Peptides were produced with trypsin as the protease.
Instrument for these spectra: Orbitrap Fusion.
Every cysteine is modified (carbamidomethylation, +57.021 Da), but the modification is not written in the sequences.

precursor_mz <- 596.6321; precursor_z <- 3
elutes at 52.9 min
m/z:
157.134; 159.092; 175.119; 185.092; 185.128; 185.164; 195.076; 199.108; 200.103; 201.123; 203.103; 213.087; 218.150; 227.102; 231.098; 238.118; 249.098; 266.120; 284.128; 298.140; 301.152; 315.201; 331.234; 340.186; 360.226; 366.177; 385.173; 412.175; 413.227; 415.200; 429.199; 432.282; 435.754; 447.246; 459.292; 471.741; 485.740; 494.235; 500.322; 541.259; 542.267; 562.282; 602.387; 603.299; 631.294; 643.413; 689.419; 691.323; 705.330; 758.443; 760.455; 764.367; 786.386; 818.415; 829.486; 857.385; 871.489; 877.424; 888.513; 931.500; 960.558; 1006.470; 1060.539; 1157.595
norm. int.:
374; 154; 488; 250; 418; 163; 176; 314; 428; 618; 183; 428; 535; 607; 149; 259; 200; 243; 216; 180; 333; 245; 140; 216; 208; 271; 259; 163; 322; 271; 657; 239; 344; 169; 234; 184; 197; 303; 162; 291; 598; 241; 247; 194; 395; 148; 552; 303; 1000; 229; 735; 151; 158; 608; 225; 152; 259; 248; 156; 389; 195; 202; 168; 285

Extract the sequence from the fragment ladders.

In neutral form, the 3+ precursor at m/z 596.6321 has a mass of 1786.874 Da.

y ladder from the C-terminus, baseline water + proton = 19.018:
y1 175.119: +156.101 = R
y3 413.227: +238.108 = possibly H + T (order not shown)
y4 542.267: +129.040 = E
y5 705.330: +163.063 = Y
y6 818.415: +113.085 = L/I
y7 931.500: +113.085 = L/I
y8 1060.539: +129.039 = E
y9 1157.595: +97.056 = P
Last y -> MH+ (whole peptide): 630.29 = a gap of unknown composition

Reading the b ions from the N-terminus, with a proton (1.007) as the start:
b ion 366.177: +365.170 = a gap of unknown composition
b ion 494.235: +128.058 = Q
b ion 631.294: +137.059 = H
b ion 857.385: +226.091 = possibly E + P (order not shown)

Putting the steps together: [365.170 Da]QHPELLYE[238.108 Da]R. This is not a full sequence. L is written for L/I.

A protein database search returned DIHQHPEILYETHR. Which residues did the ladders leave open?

DIH accounts for the 365.170 gap (calc. 365.170).
TH accounts for the 238.108 gap (calc. 238.107).
Its calculated mass is 1786.875 Da, and the precursor gives 1786.874.

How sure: near certain
Fragment assignments: 705.330 (y5), 429.199 (b7++), 201.123 (a2), 818.415 (y6), 542.267 (y4), 175.119 (y1), 631.294 (b5), 931.500 (y7), 413.227 (y3), 494.235 (b4), 1157.595 (y9), 366.177 (b3), 340.186 (PEI internal), 485.740 (b8++), 603.299 (a5), 1060.539 (y8), 857.385 (b7)